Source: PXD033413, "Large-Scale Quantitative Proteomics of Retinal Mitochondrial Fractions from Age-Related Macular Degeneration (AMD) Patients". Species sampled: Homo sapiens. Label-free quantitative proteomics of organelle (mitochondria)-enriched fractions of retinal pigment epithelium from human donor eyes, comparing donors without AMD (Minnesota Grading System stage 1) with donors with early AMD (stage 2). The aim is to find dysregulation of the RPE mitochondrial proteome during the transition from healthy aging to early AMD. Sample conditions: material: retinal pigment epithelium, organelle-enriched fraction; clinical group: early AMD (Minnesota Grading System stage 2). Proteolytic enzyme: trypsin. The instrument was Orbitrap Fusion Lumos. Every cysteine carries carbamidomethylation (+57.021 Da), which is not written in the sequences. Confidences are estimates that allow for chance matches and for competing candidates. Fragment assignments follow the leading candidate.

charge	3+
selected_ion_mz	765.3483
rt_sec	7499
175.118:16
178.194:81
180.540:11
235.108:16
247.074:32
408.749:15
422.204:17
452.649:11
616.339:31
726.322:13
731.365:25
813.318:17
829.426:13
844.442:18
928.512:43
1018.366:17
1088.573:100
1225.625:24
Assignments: 1088.573 y10, 247.074 b2, 616.339 y6, 731.365 y7, 1225.625 y11, 844.442 y8, 175.118 y1
Candidate sequences: {"MDFDEFFHHPFLDASPSVR": "fairly high"}
Calculated monoisotopic mass: 2293.0262 Da
Precursor mass error: -1.4 ppm
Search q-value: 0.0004
Source protein: Serine/threonine-protein kinase ULK1 (ULK1, O75385)
Residues: 267-285
Neutral mass: 2293.023 Da
Order taken from the database: M1-D2, F3-H8, P10-F11, A14-V18